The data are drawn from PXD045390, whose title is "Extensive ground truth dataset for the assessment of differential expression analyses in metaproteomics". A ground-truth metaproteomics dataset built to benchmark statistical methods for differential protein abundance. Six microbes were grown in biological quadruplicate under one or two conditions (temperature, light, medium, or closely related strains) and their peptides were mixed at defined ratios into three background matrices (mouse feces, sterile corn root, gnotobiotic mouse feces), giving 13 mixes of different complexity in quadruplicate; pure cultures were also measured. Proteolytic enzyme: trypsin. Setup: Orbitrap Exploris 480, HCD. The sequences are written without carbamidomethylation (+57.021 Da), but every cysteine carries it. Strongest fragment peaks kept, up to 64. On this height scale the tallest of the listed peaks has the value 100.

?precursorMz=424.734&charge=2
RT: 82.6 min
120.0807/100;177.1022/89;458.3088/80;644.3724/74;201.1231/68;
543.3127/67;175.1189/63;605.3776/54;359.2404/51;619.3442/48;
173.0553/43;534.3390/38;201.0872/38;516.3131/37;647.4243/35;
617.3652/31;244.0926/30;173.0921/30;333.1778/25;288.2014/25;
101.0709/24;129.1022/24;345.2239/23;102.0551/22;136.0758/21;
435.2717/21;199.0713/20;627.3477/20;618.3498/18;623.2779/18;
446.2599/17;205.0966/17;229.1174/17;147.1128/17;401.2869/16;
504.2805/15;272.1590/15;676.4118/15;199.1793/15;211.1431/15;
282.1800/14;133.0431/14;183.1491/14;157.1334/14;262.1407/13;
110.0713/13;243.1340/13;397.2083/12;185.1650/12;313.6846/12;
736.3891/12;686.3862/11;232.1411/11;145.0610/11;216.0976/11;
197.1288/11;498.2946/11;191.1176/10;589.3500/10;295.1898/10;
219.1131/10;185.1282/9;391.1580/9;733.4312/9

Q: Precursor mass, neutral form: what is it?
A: First m/z − 1.00728, then × 2: 847.453 Da.

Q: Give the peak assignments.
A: y1 (175.1189), y2 (288.2014), y3 (359.2404), y4 (458.3088), y5 (605.3776), y6 (676.4118), y7 (733.4312), b2 (173.0553), b3 (244.0926), b4 (391.1580), a2 (145.0610), a3 (216.0976), immonium F (120.0807)

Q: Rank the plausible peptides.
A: N(+0.98)GAFVALR
P(correct): 0.98

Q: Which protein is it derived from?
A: Uncharacterized protein (pRL110527, Q1M5K9, Rhizobium johnstonii), residues 548 to 555; number of other genes with the same peptide: 15.